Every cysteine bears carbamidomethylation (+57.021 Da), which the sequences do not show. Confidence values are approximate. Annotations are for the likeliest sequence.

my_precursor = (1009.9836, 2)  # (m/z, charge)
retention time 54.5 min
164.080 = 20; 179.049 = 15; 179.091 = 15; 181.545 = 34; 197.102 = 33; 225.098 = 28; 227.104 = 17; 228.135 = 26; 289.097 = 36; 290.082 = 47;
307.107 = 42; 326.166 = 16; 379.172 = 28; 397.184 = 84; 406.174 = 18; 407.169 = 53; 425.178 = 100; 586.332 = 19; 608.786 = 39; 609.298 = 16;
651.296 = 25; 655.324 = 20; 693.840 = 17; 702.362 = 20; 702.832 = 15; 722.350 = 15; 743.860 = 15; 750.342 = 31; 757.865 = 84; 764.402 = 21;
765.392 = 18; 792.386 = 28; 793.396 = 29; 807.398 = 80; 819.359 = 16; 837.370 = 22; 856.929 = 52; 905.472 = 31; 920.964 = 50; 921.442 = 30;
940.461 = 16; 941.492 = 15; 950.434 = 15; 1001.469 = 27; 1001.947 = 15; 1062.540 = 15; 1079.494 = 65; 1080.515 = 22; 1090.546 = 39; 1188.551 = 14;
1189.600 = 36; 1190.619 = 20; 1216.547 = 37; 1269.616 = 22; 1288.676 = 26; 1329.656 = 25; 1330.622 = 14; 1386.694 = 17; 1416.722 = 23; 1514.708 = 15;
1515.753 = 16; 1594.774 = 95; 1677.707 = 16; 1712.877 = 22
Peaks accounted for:
  179.049 y1
  307.107 y2
  406.174 y3
  940.461 y8
  1269.616 y11
  1594.774 y14
  425.178 b4
  750.342 b7
  837.370 b8
  1079.494 b10
  1216.547 b11
  608.786 b11 2+
  1329.656 b12
  693.840 b13 2+
  1514.708 b14
  757.865 b14 2+
  807.398 b15 2+
  1712.877 b16
  856.929 b16 2+
  920.964 b17 2+
  289.097 y2-H2O
  290.082 y2-NH3
  407.169 b4-H2O
  819.359 b8-H2O
  397.184 a4
  722.350 a7
  1001.469 precursor-NH3 2+
  197.102 internal SH-CO
  225.098 internal SH
  227.104 internal PE
  228.135 internal QV
  655.324 internal PEVSIE
Putative peptide: AESHPEVSIEHLGQVVQC
Match confidence: 99%
Other candidates: none in contention
Modified residues: only the fixed ones; Formula: C85H135N25O30S; Calculated monoisotopic mass: 2017.9527 Da; Matched intensity: 65%; Bond coverage: 11 of 17; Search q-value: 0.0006; Species: Homo sapiens; Neutral mass: 2017.953 Da

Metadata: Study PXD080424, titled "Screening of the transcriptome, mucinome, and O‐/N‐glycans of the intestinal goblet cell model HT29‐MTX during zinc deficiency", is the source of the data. The biological source of the sample is Homo sapiens. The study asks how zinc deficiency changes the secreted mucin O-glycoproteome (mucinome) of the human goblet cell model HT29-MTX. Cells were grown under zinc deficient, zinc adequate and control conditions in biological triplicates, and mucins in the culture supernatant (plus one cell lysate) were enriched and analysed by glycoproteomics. Protein cleavage by trypsin. Acquisition: HCD on Orbitrap Eclipse.